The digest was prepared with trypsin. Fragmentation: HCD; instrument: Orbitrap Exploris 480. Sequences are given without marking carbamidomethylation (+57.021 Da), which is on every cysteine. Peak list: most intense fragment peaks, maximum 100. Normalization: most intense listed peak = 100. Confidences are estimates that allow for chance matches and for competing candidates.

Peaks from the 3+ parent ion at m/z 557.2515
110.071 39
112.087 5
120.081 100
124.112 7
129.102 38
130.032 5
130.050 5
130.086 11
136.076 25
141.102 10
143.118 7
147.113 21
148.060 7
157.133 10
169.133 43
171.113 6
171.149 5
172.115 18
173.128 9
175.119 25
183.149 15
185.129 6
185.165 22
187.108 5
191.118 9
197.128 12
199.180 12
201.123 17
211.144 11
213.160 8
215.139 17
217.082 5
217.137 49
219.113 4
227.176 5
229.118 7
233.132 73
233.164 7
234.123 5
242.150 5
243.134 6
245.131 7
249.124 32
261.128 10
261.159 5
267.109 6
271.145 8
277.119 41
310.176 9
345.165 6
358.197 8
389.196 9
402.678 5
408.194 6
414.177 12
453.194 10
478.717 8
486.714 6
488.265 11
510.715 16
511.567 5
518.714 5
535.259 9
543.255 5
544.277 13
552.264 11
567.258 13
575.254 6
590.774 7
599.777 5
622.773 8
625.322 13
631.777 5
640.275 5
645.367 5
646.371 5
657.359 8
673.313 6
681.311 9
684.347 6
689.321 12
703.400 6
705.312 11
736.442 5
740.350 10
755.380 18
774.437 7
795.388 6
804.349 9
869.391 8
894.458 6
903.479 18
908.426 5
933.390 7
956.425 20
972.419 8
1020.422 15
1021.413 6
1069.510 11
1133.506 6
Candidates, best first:
#1 M(+15.99)IFELSEDHVM(+15.99)MR [50%]
#2 M(+15.99)IFELSEDHVMM(+15.99)R [50%]
The fragments leave the site open.
Marked peaks (top candidate): immonium H (110.071) | immonium R-17 (112.087) | immonium F (120.081) | y1 (175.119) | b2-64 (197.128) | a2 (233.132) | b2 (261.128) | y5^2 (345.165) | y3-64 (389.196) | y6^2 (402.678) | b3 (408.194) | y3 (453.194) | y8-64^2 (478.717) | y4-64 (488.265) | y8^2 (510.715) | y9-64^2 (535.259) | y4 (552.264) | y9^2 (567.258) | y10-64^2 (599.777) | y10-18^2 (622.773) | y5-64 (625.322) | y10^2 (631.777) | y11-64^2 (673.313) | y5 (689.321) | y11^2 (705.312) | y6-64 (740.350) | y6 (804.349) | y7-64 (869.391) | y7 (933.390) | y8-64 (956.425) | y8 (1020.422) | y9-64 (1069.510) | y9 (1133.506)